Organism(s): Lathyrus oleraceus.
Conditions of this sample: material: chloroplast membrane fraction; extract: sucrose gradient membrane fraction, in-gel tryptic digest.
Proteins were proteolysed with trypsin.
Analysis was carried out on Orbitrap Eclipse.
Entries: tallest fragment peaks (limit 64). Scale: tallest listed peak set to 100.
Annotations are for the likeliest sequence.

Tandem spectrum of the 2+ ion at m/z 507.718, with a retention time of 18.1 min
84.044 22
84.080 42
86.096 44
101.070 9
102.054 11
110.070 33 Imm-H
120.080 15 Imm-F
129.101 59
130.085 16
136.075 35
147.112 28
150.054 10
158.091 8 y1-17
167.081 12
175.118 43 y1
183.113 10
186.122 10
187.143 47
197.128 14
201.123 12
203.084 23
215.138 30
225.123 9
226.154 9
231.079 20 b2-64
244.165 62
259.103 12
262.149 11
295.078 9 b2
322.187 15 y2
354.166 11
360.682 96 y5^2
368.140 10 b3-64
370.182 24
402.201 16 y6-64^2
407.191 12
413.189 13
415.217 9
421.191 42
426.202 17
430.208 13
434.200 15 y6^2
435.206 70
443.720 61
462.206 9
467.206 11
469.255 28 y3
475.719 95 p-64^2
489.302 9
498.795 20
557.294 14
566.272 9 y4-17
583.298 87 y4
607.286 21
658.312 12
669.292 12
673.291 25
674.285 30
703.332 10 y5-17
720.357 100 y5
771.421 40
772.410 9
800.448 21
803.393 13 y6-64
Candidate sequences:
- M[+15.9949]M[+15.9949]HNFFR: very strong
Theoretical neutral mass: 1013.4211 Da; Matched intensity: 37%; Bonds covered: 6 of 6; Protein: NAD(P)H-quinone oxidoreductase subunit H, chloroplastic (ndhH, A0A0F6NFX6); Position in protein: 153-159; Neutral mass: 1013.421 Da